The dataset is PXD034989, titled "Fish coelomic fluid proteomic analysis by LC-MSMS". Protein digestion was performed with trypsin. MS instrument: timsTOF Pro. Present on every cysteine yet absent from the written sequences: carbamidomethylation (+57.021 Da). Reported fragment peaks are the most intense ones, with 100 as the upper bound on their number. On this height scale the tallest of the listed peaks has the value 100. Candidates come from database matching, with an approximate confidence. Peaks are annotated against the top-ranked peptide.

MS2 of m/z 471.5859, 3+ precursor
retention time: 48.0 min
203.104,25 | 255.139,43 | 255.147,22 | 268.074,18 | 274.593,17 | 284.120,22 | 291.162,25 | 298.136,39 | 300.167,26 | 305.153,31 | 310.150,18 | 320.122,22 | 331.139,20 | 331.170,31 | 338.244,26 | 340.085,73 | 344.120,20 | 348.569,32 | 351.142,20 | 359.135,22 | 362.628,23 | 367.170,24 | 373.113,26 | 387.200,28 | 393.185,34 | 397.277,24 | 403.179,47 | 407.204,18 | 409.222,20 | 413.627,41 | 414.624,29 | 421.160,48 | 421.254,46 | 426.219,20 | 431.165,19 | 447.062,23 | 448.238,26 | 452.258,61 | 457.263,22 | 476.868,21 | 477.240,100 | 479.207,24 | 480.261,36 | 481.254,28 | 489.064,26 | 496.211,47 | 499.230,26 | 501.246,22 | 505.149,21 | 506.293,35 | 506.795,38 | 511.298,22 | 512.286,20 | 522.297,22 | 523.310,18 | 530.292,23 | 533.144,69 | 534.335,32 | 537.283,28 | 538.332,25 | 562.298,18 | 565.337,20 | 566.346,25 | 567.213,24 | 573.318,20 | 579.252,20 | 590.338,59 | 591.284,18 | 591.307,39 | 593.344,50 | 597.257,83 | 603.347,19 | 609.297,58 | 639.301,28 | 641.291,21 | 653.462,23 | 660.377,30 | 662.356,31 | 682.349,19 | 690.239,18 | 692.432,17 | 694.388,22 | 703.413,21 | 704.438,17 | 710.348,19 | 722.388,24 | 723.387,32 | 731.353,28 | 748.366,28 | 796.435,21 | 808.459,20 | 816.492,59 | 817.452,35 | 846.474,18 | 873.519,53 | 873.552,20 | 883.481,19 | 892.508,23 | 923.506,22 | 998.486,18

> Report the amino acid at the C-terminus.
K, lysine.

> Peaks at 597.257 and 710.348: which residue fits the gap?
The gap equals 113.091 and corresponds to leucine or isoleucine (L/I), which has a residue mass of 113.084.

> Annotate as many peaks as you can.
a2 = 203.104; b3-H2O = 284.120; y3 = 291.162; b4 = 403.179; y4 = 477.240; b6-H2O = 579.252; y5 = 590.338; b6 = 597.257; a7 = 682.349; y6 = 703.413; b7 = 710.348; y7 = 816.492; y8 = 873.519

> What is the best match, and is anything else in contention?
TEATHGLILWSGK
Reliability: 95%

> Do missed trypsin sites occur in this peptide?
No site was missed.

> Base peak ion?
The ion y4 accounts for m/z 477.240: the last 4 residues (WSGK), charge 1+.

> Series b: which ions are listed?
b4, b6 and b7.